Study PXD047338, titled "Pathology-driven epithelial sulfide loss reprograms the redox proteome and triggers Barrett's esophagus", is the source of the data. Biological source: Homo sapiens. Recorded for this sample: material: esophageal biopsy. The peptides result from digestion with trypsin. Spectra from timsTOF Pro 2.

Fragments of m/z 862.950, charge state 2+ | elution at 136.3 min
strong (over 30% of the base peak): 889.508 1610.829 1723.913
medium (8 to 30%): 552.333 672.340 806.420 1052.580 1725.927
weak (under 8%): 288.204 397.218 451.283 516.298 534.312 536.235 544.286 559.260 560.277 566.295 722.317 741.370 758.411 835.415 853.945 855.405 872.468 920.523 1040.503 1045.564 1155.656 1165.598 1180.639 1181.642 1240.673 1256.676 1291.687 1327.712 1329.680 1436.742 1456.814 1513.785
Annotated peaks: 1723.913 = parent; 1610.829 = y12; 889.508 = y7; 672.340 = b5; 1052.580 = y8; 835.415 = b6; 1327.712 = y10; 1045.564 = b8; 288.204 = y2; 516.298 = a4; 1513.785 = y11; 566.295 = y4; 544.286 = b4; 1181.642 = y9 13C; 1436.742 = b11; 853.945 = parent-NH3++; 1180.639 = y9; 397.218 = b3
First choice: IPWFQYPIIYDIR with an M+1 precursor
Confidence: 90%
Modified residues: none; Monoisotopic mass: 1722.9134 Da; Cleavages seen: 9 of 12; Species: Homo sapiens; Measured neutral mass: 1723.885 Da (M+1 peak); Stretches of unproven order: P7-I8, Y10-D11, I12-R13